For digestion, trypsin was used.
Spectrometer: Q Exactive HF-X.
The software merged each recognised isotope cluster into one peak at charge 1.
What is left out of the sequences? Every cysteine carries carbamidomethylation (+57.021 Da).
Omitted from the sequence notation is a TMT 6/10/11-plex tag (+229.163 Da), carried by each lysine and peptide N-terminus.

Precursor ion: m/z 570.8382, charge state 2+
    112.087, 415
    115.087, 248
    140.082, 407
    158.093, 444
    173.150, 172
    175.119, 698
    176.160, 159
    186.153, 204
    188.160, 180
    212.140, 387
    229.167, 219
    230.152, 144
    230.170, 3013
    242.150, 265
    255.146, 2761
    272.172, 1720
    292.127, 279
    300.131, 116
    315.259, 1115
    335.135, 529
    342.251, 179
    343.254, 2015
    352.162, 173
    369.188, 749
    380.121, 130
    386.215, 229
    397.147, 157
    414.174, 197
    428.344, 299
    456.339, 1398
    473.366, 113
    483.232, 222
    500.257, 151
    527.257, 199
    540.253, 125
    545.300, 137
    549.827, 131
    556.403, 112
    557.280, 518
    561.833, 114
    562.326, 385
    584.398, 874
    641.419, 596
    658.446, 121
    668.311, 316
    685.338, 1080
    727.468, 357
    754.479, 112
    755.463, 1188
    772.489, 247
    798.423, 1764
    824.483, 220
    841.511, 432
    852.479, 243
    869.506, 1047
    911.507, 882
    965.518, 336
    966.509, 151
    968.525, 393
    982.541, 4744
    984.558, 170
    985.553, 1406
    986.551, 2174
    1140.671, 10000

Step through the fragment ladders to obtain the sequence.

Precursor m/z 570.8382, charge 2+, neutral mass 1139.662 Da.

y series, C-terminal end first, starting from the mass of water plus a proton (19.018):
y1 175.119: +156.101 = R
y2 272.172: +97.053 = P
y3 386.215: +114.043 = N
y4 500.257: +114.042 = N
y5 557.280: +57.023 = G
y6 685.338: +128.058 = Q
y7 798.423: +113.085 = L/I
Last y -> MH+ (whole peptide): 342.25 = L/I with the terminal +229.16

b series, read from the N-terminus, beginning at a proton (1.007):
b1 343.254: +342.247 = L/I with the terminal +229.16
b2 456.339: +113.085 = L/I
b3 584.398: +128.059 = Q
b4 641.419: +57.021 = G
b5 755.463: +114.044 = N
b6 869.506: +114.043 = N
(MH+ - H2O) less the final b ion: 253.15 = tentatively P + R, order unknown

It matches LIQGNNPR, which is 1139.661 Da by calculation. Caveat: nothing in these steps tells L from I.

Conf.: very high
What each peak is: y(1) 175.119, y(2) 272.172, y(3) 386.215, y(4) 500.257, y(5) 557.280, y(6) 685.338, y(7) 798.423, b(1) 343.254, b(2) 456.339, b(3) 584.398, b(4) 641.419, b(5) 755.463, b(6) 869.506, y(1)-17 158.093, y(2)-17 255.146, y(3)-17 369.188, y(4)-17 483.232, y(5)-17 540.253, y(6)-17 668.311, b(6)-17 852.479, a(1) 315.259, a(2) 428.344, a(3) 556.403, a(5) 727.468, a(6) 841.511, precursor-18^2 561.833, precursor-17^2 562.326, precursor 1140.671, int. IQ 242.150, int. QGN 300.131, int. QGNN 414.174, R-17 immonium 112.087, tag ion 230.170